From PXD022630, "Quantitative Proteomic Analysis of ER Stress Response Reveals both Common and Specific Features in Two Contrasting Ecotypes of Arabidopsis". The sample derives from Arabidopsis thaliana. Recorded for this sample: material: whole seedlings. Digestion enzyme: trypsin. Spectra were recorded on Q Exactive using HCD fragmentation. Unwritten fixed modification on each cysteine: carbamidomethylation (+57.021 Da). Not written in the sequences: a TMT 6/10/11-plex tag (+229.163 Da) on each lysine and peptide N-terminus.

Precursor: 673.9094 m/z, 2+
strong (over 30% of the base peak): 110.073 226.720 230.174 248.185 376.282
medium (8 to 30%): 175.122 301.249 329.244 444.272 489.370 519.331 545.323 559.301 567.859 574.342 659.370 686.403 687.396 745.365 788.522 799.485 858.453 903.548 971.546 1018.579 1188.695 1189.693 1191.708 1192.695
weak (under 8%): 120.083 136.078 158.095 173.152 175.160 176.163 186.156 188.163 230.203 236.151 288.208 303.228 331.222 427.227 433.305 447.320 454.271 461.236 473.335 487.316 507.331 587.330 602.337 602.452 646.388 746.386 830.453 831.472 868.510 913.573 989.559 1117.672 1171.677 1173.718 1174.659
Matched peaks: y1 = 376.28; y2 = 489.37; y3 = 602.45; y5 = 788.52; y6 = 903.55; y7 = 1018.58; b1 = 329.24; b2 = 444.27; b3 = 559.30; b5 = 745.37; b6 = 858.45; b7 = 971.55; a1 = 301.25; a6 = 830.45; tag ion = 230.17
Potential peptides: {"VDDDAILK": "99%"}
PTMs: only the fixed ones | Precursor mass error: +13.6 ppm | Explained intensity: 41% | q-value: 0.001 | Taxon: Arabidopsis thaliana